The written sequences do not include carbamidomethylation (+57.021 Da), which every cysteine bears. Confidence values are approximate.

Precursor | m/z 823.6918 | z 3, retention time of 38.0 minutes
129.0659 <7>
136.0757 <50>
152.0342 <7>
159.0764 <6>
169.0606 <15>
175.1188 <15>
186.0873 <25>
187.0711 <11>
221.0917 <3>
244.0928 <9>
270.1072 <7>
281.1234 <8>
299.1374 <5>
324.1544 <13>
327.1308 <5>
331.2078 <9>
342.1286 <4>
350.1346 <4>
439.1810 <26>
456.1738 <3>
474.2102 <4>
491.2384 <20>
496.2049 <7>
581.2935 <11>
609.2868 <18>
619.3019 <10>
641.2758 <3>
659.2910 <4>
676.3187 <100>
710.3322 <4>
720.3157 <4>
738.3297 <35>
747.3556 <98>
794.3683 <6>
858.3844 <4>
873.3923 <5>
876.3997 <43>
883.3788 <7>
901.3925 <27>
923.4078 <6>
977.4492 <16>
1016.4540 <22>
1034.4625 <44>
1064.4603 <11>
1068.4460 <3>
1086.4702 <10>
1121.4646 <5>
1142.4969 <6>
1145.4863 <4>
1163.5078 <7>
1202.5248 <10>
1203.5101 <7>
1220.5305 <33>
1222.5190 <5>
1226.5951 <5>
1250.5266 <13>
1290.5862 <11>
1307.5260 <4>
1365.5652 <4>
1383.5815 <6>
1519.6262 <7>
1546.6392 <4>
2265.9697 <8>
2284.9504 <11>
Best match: GQPPEDGIEYYGEGTEAGQCGVR (high)
Error: -0.6 ppm
Cleavages seen: 15 of 22
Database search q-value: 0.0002
Source protein: Fasciclin-3 isoform X1 (LOC724243, A0A7M7MS10)
Order not shown by the fragments: G1-Q2, P3-I8, G21-V22
Assigned peaks: 129.0659 (int(AG)), 136.0757 (Imm-Y), 159.0764 (int(GT)), 169.0606 (b2-NH3), 175.1188 (y1), 186.0873 (b2), 187.0711 (int(GE)), 221.0917 (int(YG)), 244.0928 (int(GEG)), 299.1374 (int(YY-CO)), 324.1544 (int(PPE)), 327.1308 (int(YY)), 331.2078 (y3), 342.1286 (int(PED)), 350.1346 (int(YGE)), 439.1810 (int(PPED)), 456.1738 (int(EYY)), 474.2102 (y4-NH3), 491.2384 (y4), 496.2049 (int(PPEDG)), 609.2868 (int(PPEDGI)), 619.3019 (y5), 641.2758 (int(PEDGIE)), 659.2910 (y6-NH3), 676.3187 (y6), 747.3556 (y7), 794.3683 (b8), 858.3844 (y8-H2O), 876.3997 (y8), 923.4078 (b9), 977.4492 (y9), 1016.4540 (y10-H2O), 1034.4625 (y10), 1086.4702 (b10), 1142.4969 (y21++), 1145.4863 (y11-H2O), 1163.5078 (y11), 1202.5248 (y12-H2O), 1203.5101 (y12-NH3), 1220.5305 (y12), 1383.5815 (y13), 1546.6392 (y14), 2265.9697 (y21-H2O)

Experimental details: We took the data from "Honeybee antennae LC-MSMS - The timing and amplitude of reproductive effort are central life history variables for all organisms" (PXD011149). Sample: Apis mellifera. Digestion enzyme: trypsin. Recorded on Q Exactive.